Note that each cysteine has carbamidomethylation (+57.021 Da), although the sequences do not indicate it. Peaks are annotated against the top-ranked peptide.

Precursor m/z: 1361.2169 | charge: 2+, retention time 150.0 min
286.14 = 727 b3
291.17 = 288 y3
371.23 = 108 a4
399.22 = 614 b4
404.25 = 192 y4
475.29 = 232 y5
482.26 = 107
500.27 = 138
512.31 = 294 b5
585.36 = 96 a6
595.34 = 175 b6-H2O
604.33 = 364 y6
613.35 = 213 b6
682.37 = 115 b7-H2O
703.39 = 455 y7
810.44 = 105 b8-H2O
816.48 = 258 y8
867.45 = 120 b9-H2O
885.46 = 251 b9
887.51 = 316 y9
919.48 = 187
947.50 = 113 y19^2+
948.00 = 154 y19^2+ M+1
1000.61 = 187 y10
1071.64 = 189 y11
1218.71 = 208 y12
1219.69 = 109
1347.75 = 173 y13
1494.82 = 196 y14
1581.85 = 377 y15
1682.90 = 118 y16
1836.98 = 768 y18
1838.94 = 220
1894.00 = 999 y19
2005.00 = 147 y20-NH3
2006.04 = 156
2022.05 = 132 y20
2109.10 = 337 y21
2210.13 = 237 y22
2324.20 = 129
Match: DGLILTSQGPGTSFEFALAIVEALSGK (99%)
Elemental formula: C123H197N29O40
Precursor mass error: -2.9 ppm
Bond coverage: 21 of 26
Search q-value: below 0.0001
Source protein: protein deglycase (Park7, G3IEU2)
Taxon: Cricetulus griseus
Residues the ladder does not order: D1-L3, P10-G11, S25-K27

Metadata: This sample is of Cricetulus griseus origin. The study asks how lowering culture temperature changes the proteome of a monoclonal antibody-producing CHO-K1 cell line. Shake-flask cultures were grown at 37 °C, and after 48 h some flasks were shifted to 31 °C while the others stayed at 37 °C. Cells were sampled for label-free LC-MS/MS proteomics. Recorded for this sample: strain: CHO-K1 (monoclonal antibody producing); material: cells; medium: SFM-II; treatment: 37 °C (no shift). The digestion used trypsin. Instrument and fragmentation method: Orbitrap Eclipse, HCD.